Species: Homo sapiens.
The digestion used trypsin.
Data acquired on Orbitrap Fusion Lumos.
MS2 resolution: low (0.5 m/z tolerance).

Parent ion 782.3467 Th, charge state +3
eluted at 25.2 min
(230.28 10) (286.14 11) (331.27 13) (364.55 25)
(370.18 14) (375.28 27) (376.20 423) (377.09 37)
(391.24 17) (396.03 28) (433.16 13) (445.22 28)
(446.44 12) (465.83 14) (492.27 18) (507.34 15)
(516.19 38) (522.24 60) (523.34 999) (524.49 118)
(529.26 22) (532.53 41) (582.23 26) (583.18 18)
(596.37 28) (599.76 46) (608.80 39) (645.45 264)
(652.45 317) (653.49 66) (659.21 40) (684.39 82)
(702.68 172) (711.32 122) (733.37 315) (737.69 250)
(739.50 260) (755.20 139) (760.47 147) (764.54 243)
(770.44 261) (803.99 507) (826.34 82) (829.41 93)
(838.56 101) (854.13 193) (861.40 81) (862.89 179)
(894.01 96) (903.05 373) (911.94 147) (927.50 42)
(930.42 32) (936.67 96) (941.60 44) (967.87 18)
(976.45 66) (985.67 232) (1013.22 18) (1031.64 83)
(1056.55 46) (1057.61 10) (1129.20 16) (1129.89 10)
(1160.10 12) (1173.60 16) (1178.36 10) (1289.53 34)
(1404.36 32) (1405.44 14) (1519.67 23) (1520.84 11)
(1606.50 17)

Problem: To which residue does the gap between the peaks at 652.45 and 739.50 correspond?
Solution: The difference is 87.05, which corresponds to serine (S), residue mass 87.03.

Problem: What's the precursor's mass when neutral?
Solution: Multiplying (m/z − 1.00728) by 3 gives a neutral mass of 2344.018 Da.

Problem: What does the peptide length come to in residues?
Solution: The peptide is 16 residues long.

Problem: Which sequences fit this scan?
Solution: [TMT6plex]-TNSLTDS[Phospho]TC[Carbamidomethyl]DDSSEFK[TMT6plex] - 95%

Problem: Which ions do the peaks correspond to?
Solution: y2 at 523.34 | b12 2+ at 803.99 | y1 at 376.20 | b14-H2O 2+ at 903.05 | y3 at 652.45 | b4 at 645.45 | y4 at 739.50 | b15 2+ at 985.67 | b14-H3PO4 2+ at 862.89 | b10 2+ at 702.68 | b14 2+ at 911.94 | b11 2+ at 760.47 | b12-H3PO4 2+ at 755.20 | b11-H3PO4 2+ at 711.32 | y2 M+1 at 524.49 | b13-H2O 2+ at 838.56 | b15-H3PO4 2+ at 936.67 | b8-H3PO4 at 1031.64 | y5 at 826.34 | b6 at 861.40 | y3 M+1 at 653.49 | b15-H2O 2+ at 976.45 | y8-H2O 2+ at 599.76 | y7 at 1056.55 | y6 at 941.60 | b3 at 532.53 | y9 2+ at 659.21 | y8 2+ at 608.80 | b8-H3PO4 2+ at 516.19 | y1 M+1 at 377.09 | b9 at 1289.53 | b7-H3PO4 at 930.42 | b2 at 445.22 | b9-H3PO4 2+ at 596.37 | b11 at 1519.67 | b1 at 331.27 | b11 M+1 at 1520.84 | y7 M+1 at 1057.61